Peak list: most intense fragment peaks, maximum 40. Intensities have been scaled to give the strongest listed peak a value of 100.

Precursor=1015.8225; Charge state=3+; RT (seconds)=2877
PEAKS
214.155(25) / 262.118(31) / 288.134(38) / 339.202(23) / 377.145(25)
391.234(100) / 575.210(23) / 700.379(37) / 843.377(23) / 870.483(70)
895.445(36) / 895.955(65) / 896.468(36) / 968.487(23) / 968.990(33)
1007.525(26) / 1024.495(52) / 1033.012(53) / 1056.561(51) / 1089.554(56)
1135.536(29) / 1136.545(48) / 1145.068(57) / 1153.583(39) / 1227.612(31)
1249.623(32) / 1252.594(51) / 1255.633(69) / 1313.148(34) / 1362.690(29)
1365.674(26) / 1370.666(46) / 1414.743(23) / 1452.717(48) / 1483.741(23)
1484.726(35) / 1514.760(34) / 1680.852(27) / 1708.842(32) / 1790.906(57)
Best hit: GTFNDGFQIEVQGHTDELWGLATHPFK as its M+1 isotope
Posterior probability: 0.85
Also possible: GTFN[Deamidated]DGFQIEVQGHTDELWGLATHPFK (0.05)
Deamidation and a 13C precursor both add about 1 Da.
Mods: none
Elemental formula: C139H198N36O42
Calculated mass: 3043.4464 Da
Explained intensity: 54%
Source protein: Echinoderm microtubule-associated protein-like 4 (EML4, Q9HC35)
Observed mass: 3044.446 Da (M+1 peak)
Order taken from the database: G1-N4, G6-F7, V11-Q12, G13-H14, T15-L18, G20-L21, A22-H24, P25-K27
Annotation (best match): y3+ (391.234) | y6+ (700.379) | y8+ (870.483) | y9+ (1056.561) | y13+ (1514.760) | y15+ (1708.842) | y17++ (968.487) | y18++ (1033.012) | y19++ (1089.554) | y20++ (1153.583) | y22++ (1255.633) | y23++ (1313.148) | y18-NH3++ (1024.495) | y20-NH3++ (1145.068) | b3-H2O+ (288.134) | b6-NH3+ (575.210) | int. FN (262.118) | int. FND (377.145) | y17++ M+1 (968.990)

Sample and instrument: The sample was taken from Homo sapiens. Recorded for this sample: run type: fraction series; strain: MHCC97H; material: cells; health: hepatocellular carcinoma; method: Q Exactive, data-dependent LC-MS/MS; fraction: fraction 13. Fragmentation used: HCD.